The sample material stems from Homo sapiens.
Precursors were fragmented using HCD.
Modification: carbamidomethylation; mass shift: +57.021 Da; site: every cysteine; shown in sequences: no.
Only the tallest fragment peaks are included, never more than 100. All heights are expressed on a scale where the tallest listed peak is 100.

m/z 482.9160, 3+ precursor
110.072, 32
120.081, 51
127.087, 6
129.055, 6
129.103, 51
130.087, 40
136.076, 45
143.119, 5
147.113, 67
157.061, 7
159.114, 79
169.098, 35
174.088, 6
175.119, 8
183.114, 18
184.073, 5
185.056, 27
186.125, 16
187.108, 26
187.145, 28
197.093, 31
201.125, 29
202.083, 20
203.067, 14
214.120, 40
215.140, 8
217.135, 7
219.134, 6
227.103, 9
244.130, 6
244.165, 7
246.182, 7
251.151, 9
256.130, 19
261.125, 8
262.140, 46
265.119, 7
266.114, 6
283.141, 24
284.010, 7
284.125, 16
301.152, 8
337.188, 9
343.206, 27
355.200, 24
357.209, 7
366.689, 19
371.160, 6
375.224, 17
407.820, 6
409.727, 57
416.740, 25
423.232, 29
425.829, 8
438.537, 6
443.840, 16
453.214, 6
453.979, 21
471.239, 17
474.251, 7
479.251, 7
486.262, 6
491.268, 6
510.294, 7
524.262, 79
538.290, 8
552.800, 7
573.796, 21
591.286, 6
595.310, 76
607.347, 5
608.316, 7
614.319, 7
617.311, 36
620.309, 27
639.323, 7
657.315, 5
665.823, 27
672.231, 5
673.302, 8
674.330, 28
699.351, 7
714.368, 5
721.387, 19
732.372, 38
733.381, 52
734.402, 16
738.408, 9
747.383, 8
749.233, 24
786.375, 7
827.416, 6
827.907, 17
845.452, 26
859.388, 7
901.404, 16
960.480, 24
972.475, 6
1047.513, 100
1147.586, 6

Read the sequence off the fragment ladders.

The 3+ precursor at m/z 482.9160 corresponds to a neutral mass of 1445.726 Da.

Take water plus a proton (19.018) as the start and read the y series from the C-terminus:
y1 147.113: +128.095 = K
y2 262.140: +115.027 = D
y3 375.224: +113.084 = L/I
y4 538.290: +163.066 = Y
y5 595.310: +57.020 = G
y6 732.372: +137.062 = H
y7 845.452: +113.080 = L/I
y8 960.480: +115.028 = D
y9 1047.513: +87.033 = S
Interval from the last y ion to the full peptide (MH+): 399.22 = residues left unassigned

b series, reading in from the N-terminus, initial value a proton (1.007):
b2 214.120: +213.113 = a gap (could be G + R, or N + V, in either order)
b3 301.152: +87.032 = S

Between the cleavages of b 301.152 and y 1047.513, by the precursor mass: 99.08 = V

These steps get as far as [213.113]SVSDLHGYLDK, leaving the gaps open. L is written for L/I.

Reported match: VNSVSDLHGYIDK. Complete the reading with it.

213.113 Da is VN, whose residues add up to 213.111.
Its calculated mass is 1445.715 Da, and the precursor gives 1445.726.

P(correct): 0.99
Assignments:
* 110.072 = Imm-H
* 129.103 = y1-H2O
* 130.087 = y1-NH3
* 136.076 = Imm-Y
* 147.113 = y1
* 159.114 = int SV-CO
* 169.098 = int SV-H2O
* 174.088 = int NS-CO
* 184.073 = int NS-H2O
* 185.056 = int SD-H2O
* 186.125 = a2
* 187.108 = int SV
* 197.093 = b2-NH3
* 202.083 = int NS
* 203.067 = int SD
* 214.120 = b2
* 244.130 = y2-H2O
* 251.151 = int LH
* 262.140 = y2
* 283.141 = b3-H2O
* 284.125 = b3-NH3
* 301.152 = b3
* 366.689 = y6^2
* 375.224 = y3
* 423.232 = y7^2
* 453.214 = int SDLH
* 471.239 = int LHGY
* 524.262 = y9^2
* 538.290 = y4
* 573.796 = y10^2
* 595.310 = y5
* 617.311 = y11^2
* 665.823 = y12-NH3^2
* 674.330 = y12^2
* 732.372 = y6
* 845.452 = y7
* 960.480 = y8
* 1047.513 = y9